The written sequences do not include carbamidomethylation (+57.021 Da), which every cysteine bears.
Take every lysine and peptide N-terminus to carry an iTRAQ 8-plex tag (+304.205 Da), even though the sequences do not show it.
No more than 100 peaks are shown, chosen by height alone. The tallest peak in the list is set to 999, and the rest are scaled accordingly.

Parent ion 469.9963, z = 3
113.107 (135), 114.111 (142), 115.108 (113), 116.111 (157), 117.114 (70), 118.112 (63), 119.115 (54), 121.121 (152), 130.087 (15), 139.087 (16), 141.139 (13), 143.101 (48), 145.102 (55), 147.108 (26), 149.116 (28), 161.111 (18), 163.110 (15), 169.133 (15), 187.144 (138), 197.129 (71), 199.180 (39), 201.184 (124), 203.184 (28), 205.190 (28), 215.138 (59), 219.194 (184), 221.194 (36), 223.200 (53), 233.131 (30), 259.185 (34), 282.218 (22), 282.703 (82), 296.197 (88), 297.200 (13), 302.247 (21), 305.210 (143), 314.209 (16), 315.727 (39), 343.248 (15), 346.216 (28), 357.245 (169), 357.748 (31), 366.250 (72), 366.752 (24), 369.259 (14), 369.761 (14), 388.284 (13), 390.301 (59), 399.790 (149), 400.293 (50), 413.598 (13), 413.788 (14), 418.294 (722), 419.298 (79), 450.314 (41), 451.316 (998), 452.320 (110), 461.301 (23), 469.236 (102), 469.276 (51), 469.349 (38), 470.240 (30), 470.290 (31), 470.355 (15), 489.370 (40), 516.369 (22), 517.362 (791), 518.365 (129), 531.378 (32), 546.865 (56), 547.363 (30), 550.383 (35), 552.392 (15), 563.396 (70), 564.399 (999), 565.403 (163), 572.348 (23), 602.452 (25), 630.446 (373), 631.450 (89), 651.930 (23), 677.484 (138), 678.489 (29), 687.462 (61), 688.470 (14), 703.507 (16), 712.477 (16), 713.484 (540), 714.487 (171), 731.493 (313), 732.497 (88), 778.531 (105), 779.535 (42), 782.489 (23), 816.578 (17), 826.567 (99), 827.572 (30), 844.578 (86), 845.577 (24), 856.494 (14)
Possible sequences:
#1 IVLTIIK - 99%
Molecular formula: C53[13C]14H122N14[15N]2O15; Monoisotopic mass: 1406.9686 Da; Share of listed intensity explained: 76%; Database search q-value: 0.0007; Neutral mass: 1406.967 Da
Matched peaks:
113.107 → reporter
114.111 → reporter
115.108 → reporter
116.111 → reporter
117.114 → reporter
118.112 → reporter
119.115 → reporter
121.121 → reporter
187.144 → int. LT-CO
197.129 → int. LT-H2O
215.138 → int. LT
282.703 → y2^2+
305.210 → cleaved tag
390.301 → a1
418.294 → b1
419.298 → b1 isotope
451.316 → y1
452.320 → y1 isotope
489.370 → a2
517.362 → b2
518.365 → b2 isotope
564.399 → y2
565.403 → y2 isotope
602.452 → a3
630.446 → b3
631.450 → b3 isotope
677.484 → y3
678.489 → y3 isotope
713.484 → b4-H2O
714.487 → b4-H2O isotope
731.493 → b4
732.497 → b4 isotope
778.531 → y4
779.535 → y4 isotope
816.578 → a5
826.567 → b5-H2O
827.572 → b5-H2O isotope
844.578 → b5
845.577 → b5 isotope

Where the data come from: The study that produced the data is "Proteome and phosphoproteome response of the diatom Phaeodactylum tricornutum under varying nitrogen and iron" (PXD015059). Species: Phaeodactylum tricornutum. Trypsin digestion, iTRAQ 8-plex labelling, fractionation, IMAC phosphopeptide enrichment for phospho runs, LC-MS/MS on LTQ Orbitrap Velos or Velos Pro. Recorded for this sample: material: cells. enzyme=trypsin. Measurements were performed with LTQ Orbitrap Velos as the instrument.